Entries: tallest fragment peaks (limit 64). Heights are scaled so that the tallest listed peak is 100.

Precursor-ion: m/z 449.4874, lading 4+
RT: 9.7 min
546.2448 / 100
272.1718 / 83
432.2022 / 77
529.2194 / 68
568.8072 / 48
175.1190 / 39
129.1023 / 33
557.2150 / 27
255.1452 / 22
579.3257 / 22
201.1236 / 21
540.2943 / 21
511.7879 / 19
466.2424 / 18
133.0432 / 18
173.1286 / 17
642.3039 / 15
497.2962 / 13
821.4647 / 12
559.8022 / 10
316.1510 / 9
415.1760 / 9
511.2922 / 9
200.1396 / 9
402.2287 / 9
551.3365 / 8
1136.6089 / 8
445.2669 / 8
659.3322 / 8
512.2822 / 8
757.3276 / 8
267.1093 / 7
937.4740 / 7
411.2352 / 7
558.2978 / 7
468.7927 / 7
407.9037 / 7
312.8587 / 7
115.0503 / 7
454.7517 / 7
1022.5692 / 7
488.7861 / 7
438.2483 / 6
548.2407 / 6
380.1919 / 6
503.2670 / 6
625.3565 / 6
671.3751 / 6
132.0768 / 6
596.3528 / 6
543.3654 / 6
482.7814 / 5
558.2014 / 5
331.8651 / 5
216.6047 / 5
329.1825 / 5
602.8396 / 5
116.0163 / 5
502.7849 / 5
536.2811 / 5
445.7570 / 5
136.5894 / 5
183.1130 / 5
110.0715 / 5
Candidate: AKEHLK(gg)SLDINC(cam)PR
Assignment confidence: 0.98
Other candidates: none
Molecular formula: C75H127N25O24S; Monoisotopic mass: 1793.9207 Da; Error: -0.1 ppm; Matched intensity: 72%; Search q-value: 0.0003; Protein: Cytochrome P450 2E1 (Cyp2e1, Q05421); Location: 250-263; Organism: Mus musculus; Observed mass: 1793.920 Da
Peak labels: imm. H (110.07), imm. C(cam) (133.04), y2^2 (136.59), int. SL-28 (173.13), y1 (175.12), b2-17 (183.11), b2 (200.14), int. SL (201.12), y3^2 (216.60), y2-17 (255.15), int. EH (267.11), y2 (272.17), int. SLD (316.15), b3 (329.18), int. EHL (380.19), b6-18^2 (402.23), b6^2 (411.24), y3-17 (415.18), y3 (432.20), a4 (438.25), b7^2 (454.75), b4 (466.24), b8-17^2 (502.78), b8^2 (511.29), y4-17 (529.22), y4 (546.24), b9-18^2 (559.80), b9^2 (568.81), b5 (579.33), y5-17 (642.30), y5 (659.33), y6-17 (757.33), b6 (821.46), b9 (1136.61)

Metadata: This sample is of Mus musculus origin. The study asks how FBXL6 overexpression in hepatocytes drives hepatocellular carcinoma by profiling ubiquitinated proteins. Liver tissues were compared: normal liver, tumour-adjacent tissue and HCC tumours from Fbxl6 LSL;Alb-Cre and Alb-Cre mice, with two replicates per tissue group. Conditions of this sample: material: liver tissue; health: normal tissue. Protein digestion was performed with trypsin. MS2 spectra: HCD, acquired on Orbitrap Fusion.